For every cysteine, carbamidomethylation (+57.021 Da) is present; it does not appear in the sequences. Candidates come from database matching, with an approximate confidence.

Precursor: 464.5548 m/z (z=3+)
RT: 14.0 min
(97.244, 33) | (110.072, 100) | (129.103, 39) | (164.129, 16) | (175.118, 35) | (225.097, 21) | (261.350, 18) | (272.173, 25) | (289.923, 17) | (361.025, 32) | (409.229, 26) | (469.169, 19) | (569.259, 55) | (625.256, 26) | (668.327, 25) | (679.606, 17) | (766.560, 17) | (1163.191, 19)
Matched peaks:
imm H: 110.07
y1: 175.12
b2: 225.10
y2: 272.17
y3: 409.23
b4: 469.17
y4: 569.26
b6: 625.26
y5: 668.33
Candidates, best first:
- HSEDVGVVCHPR 0.99
Monoisotopic mass: 1390.6412 Da
Error: +1.0 ppm
Backbone bonds with an ion: 8 of 11
From protein: Lysyl oxidase homolog 4 (Loxl4, A6JHB6)
Observed mass: 1390.643 Da
Order taken from the database: H1-S2, E3-D4, V5-G6

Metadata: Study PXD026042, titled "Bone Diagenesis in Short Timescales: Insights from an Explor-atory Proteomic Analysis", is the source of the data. The sample material stems from Rattus rattus. Recorded for this sample: material: limb bone; extract: acid-insoluble guanidine hydrochloride extract. Proteins were cut into peptides with trypsin. Instrument for these spectra: Q Exactive HF.